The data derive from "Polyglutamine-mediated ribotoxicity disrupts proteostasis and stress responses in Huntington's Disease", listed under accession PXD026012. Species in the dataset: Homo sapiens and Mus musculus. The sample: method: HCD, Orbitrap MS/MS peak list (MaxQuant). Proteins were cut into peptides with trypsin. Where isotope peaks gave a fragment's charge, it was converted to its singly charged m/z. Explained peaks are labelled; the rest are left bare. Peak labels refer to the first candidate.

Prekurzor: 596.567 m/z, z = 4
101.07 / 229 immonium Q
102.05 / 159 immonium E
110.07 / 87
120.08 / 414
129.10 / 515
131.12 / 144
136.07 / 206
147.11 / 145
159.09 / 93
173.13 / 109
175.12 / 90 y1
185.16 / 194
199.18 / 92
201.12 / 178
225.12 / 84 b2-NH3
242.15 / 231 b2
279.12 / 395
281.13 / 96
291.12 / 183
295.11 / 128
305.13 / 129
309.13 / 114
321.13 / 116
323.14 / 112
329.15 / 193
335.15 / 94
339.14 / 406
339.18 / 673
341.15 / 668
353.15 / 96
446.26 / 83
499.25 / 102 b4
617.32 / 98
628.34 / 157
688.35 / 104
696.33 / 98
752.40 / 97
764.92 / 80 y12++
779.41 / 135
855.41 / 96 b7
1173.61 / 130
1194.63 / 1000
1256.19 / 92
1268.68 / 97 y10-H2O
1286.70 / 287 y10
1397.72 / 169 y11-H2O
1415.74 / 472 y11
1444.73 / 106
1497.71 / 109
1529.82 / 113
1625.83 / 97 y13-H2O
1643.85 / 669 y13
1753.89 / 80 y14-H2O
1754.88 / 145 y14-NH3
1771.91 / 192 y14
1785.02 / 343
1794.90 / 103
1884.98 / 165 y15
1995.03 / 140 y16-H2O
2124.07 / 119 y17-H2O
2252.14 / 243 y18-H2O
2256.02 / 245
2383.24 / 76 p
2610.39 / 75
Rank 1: LQEQLQDLEELQKENKELR
Confidence in the match: fairly confident, 90%
Other contenders: none
Modifications: none | Chemical formula: C101H171N29O37 | Intensity explained: 32% | Cleavages seen: 8 of 18 | Source protein: Nuclear mitotic apparatus protein 1 (Numa1, E9Q7G0) | Location: 1613-1631 | Species: Mus musculus | Measured neutral mass: 2382.239 Da | Order taken from the database: L1-Q2, E3-Q4, E10-L18